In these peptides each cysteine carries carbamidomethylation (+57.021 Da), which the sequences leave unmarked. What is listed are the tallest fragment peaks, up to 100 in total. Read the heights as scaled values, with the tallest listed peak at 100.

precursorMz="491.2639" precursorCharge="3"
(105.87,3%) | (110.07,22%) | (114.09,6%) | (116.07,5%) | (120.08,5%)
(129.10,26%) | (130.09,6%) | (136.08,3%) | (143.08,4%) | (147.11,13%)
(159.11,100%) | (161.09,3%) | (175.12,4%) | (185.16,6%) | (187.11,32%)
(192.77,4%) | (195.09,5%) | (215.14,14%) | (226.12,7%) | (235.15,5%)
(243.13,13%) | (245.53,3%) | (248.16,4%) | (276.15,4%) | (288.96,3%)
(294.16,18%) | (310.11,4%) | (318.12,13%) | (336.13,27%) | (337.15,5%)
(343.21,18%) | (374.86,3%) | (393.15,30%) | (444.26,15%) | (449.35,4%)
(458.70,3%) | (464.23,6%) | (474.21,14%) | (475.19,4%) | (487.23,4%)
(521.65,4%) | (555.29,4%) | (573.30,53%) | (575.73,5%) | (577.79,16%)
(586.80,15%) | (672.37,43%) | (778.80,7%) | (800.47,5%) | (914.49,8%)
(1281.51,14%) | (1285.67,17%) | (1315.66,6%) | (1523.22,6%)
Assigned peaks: a2 = 159.11; y1 = 175.12; b2 = 187.11; int IE-CO = 215.14; int IE = 243.13; y3 = 343.21; y4 = 444.26; y5-H2O = 555.29; y5 = 573.30; y10-H2O++ = 577.79; y10++ = 586.80; y6 = 672.37; y7 = 800.47; y11 = 1285.67
Proposed sequence: SVIEENKVETPAR, 0.99
Calculated monoisotopic mass: 1470.7678 Da; Cleavages seen: 8 of 12; Observed mass: 1470.770 Da

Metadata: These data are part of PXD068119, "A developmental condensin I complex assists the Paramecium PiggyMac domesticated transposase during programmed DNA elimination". This one is from Paramecium tetraurelia. Protein cleavage by trypsin. Recorded on timsTOF Pro 2.